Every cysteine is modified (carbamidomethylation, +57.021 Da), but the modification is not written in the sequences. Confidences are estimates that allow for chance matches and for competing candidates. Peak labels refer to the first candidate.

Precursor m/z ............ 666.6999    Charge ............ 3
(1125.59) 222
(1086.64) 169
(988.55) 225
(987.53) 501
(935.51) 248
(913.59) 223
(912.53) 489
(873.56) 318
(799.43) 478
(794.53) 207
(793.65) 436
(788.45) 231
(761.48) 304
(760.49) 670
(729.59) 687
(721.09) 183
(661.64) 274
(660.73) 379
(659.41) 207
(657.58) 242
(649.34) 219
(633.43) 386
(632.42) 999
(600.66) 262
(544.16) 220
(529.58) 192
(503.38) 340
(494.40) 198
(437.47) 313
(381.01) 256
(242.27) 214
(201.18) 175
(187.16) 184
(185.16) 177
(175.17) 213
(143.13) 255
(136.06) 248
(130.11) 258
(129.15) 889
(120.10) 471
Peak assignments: 175.17 y1, 503.38 y4, 632.42 y5, 760.49 y6, 381.01 y6++, 873.56 y7, 437.47 y7++, 987.53 y8, 494.40 y8++, 1086.64 y9, 544.16 y9++, 600.66 y10++, 729.59 y12++, 793.65 y13++, 529.58 y13+++, 799.43 b7, 1125.59 b10, 912.53 b8 or b16++, 660.73 precursor-H2O+++, 633.43 y5 13C, 761.48 y6 13C, 988.55 y8 13C
Possible identities:
1. (pyro)-QSTLKEEIVNLKEQLSR, 99%
Monoisotopic mass: 1997.0793 Da | Error: -0.7 ppm | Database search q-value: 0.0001 | Measured neutral mass: 1997.078 Da

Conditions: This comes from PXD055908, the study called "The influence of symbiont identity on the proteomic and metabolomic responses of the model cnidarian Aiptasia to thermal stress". Species of origin: Exaiptasia diaphana. The study asks how the identity of the dinoflagellate symbiont (native Breviolum minutum versus non-native Symbiodinium microadriaticum or Durusdinium trenchii) shapes the host proteome and metabolome response of the anemone Aiptasia to heat stress. Inoculated anemones were kept at control temperature or ramped to 32 °C, with 5 replicate jars per symbiont and temperature, and the host fraction was analysed. Conditions of this sample: material: host tissue fraction (symbionts removed). The proteins underwent trypsin digestion. MS/MS on Orbitrap Fusion Lumos, fragmentation by HCD. Low-resolution MS/MS; allow 0.5 m/z on fragment masses.